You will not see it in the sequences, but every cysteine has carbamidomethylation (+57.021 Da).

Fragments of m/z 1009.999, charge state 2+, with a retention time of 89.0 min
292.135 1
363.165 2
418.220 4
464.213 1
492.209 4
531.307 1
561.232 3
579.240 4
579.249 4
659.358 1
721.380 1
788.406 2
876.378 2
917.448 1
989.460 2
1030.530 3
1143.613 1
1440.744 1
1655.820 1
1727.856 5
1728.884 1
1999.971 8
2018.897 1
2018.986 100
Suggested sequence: YQAESPEALLEEQLGWR
Estimated confidence: confident, 99%
PTMs: none; Elemental formula: C90H135N23O30; Calculated mass: 2017.9745 Da; Share of listed intensity explained: 89%; Backbone bonds with an ion: 11 of 16; Residues the ladder does not order: Y1-Q2, P6-A8, G15-R17
Peak annotations: 292.135 (b2+); 363.165 (b3+); 418.220 (y3+); 464.213 (a4+); 492.209 (b4+); 531.307 (y4+); 561.232 (b5-H2O+); 579.240 (b5+); 659.358 (y5+); 788.406 (y6+); 876.378 (b8+); 917.448 (y7+); 989.460 (b9+); 1030.530 (y8+); 1143.613 (y9+); 1440.744 (y12+); 1727.856 (y15+); 2018.986 (p+)

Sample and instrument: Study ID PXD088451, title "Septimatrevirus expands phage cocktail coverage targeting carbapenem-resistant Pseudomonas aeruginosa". Proteins were subjected to digestion with trypsin. MS used: timsTOF HT.